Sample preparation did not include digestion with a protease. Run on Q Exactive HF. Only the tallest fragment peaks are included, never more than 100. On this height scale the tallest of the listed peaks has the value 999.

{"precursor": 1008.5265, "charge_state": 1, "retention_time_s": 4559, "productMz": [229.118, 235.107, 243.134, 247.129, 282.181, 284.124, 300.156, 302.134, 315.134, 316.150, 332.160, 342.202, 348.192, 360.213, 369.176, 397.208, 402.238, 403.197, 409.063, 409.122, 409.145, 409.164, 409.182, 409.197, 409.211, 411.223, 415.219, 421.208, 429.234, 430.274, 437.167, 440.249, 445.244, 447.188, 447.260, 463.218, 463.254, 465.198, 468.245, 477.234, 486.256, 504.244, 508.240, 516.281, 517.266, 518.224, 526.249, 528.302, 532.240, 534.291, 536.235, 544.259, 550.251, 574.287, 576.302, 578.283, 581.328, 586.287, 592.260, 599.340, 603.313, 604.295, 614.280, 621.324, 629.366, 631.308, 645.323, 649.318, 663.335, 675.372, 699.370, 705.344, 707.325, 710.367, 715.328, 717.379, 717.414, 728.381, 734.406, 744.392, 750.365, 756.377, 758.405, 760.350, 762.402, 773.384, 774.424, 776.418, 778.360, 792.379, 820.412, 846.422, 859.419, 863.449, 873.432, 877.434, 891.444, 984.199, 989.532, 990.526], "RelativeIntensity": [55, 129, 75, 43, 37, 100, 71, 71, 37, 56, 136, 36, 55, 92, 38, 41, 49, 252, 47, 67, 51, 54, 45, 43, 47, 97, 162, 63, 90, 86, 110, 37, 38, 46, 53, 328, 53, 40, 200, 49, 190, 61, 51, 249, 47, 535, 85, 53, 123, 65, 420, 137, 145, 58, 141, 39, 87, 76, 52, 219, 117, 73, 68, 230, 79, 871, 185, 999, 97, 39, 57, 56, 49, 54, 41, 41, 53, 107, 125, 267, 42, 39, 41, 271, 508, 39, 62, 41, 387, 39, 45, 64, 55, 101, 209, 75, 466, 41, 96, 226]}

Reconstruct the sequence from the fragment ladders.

Given a precursor m/z of 1008.5265 and a charge of 1+, the neutral mass equals 1007.519 Da.

For the y series, read from the C-terminus and start from water plus a proton (19.018):
y2 247.129: +228.111 = possibly D + L/I, or E + V, or M + P (order not shown)
y3 360.213: +113.084 = L/I
y? 774.424: +414.211 = residues not identified by this step
Going from the last y ion to the whole peptide (MH+): 234.10 = possibly A + Y, or F + S, or H + P (order not shown)

b series, read from the N-terminus, starting from a proton (1.007):
b2 235.107: +234.100 = possibly A + Y, or F + S, or H + P (order not shown)
b3 348.192: +113.085 = L/I
b4 463.218: +115.026 = D
b5 550.251: +87.033 = S
b6 649.318: +99.067 = V
b7 762.402: +113.084 = L/I
b8 891.444: +129.042 = E
Delta mass, final b ion to full peptide (MH+ minus water): 99.07 = V

Sequence with mass gaps: (234.100 Da)LDSVLEV. L is written for L/I.

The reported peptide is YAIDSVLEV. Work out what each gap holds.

234.100 Da is YA, whose residues add up to 234.100.
Its calculated mass is 1007.518 Da, and the precursor gives 1007.519.

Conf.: 99%
Annotated peaks:
b6	649.318
b6-H2O	631.308
b7	762.402
b8	891.444
b4	463.218
b7-H2O	744.392
a6	621.324
b8-H2O	873.432
internal-IDSV	415.219
b5	550.251
b2	235.107
a7	734.406
b5-H2O	532.240
a8	863.449
internal-DSV-H2O	284.124
y3	360.213
internal-SVLE	429.234
internal-AID	300.156
internal-DSV	302.134
y7	774.424
internal-IDS	316.150
b3	348.192
y2-H2O	229.118
y5-H2O	528.302
y2	247.129
y3-H2O	342.202